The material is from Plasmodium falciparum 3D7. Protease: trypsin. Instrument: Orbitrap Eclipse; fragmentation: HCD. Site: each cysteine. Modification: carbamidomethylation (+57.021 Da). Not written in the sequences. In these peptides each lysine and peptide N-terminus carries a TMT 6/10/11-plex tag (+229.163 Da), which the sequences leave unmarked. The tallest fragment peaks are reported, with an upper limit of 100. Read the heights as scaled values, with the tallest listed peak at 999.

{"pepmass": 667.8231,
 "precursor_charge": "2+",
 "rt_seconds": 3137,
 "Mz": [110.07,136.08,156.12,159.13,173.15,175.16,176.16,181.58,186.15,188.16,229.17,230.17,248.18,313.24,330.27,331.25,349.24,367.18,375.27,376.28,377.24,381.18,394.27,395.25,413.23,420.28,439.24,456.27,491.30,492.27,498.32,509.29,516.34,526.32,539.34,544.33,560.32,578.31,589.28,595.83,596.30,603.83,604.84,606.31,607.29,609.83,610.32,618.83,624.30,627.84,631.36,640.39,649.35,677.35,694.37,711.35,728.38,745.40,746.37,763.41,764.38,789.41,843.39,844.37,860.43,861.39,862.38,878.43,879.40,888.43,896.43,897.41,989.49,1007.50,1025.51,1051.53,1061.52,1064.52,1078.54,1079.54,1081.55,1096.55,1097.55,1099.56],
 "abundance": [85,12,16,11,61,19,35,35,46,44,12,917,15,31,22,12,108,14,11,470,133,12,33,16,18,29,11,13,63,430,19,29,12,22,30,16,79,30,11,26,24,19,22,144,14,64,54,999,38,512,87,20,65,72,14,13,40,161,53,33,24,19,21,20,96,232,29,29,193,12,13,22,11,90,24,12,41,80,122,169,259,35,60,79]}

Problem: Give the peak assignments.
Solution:
cleaved tag 230.17
a1 349.24
y1 376.28
b1 377.24
y2 491.30
b2 492.27
y3-H3PO4 560.32
a3 578.31
b3-NH3 589.28
b3 606.31
prec-H3PO4²⁺ 618.83
y4-H3PO4 631.36
a4 649.35
b4 677.35
y5-H3PO4 745.40
b5-H3PO4 746.37
y6-H3PO4 860.43
b6-H3PO4 861.39

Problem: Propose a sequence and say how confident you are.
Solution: FDNAS(ph)DK - 99%

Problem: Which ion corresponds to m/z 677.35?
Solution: m/z 677.35 represents b4, namely the first 4 residues (FDNA), charge 1+.

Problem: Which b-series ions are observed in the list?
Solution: b1, b2, b3 and b4.

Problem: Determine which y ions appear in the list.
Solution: y1 and y2.